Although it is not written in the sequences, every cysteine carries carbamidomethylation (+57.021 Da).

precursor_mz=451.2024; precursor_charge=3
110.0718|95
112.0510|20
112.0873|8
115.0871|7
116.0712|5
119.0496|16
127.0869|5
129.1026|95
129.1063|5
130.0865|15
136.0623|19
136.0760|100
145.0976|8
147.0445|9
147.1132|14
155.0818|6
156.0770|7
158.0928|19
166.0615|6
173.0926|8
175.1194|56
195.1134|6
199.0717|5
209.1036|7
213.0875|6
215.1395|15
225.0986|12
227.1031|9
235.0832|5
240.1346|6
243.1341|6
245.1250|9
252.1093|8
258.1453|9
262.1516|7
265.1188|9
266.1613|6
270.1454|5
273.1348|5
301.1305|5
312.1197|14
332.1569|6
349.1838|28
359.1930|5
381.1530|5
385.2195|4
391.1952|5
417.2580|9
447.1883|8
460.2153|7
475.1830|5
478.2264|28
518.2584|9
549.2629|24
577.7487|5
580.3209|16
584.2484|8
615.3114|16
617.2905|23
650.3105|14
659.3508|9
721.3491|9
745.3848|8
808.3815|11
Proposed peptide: YENHSATAESSR
Conf.: 99%
Mods: none; Bond coverage: 8 of 11; Measured neutral mass: 1350.585 Da; Stretches of unproven order: Y1-H4
Peak annotations: 175.1194: y1, 262.1516: y2, 349.1838: y3, 478.2264: y4, 549.2629: y5, 650.3105: y6, 721.3491: y7, 808.3815: y8, 158.0928: y1-17, 245.1250: y2-17, 332.1569: y3-17, 460.2153: y4-18, 265.1188: a2, 145.0976: int(AT-28), 155.0818: int(AT-18), 173.0926: int(AT), 225.0986: int(HS), 252.1093: int(NH), 381.1530: int(ENH), 110.0718: imm. H, 112.0873: imm. R-17, 136.0760: imm. Y

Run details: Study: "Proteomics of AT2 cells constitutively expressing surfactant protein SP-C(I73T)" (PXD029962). Sample: Mus musculus. The sample: strain: C57BL/6J; material: isolated lung alveolar type 2 cells; genotype: wild type (WT/CreERT). The peptides come from proteins digested with trypsin. Measured on Q Exactive HF (HCD).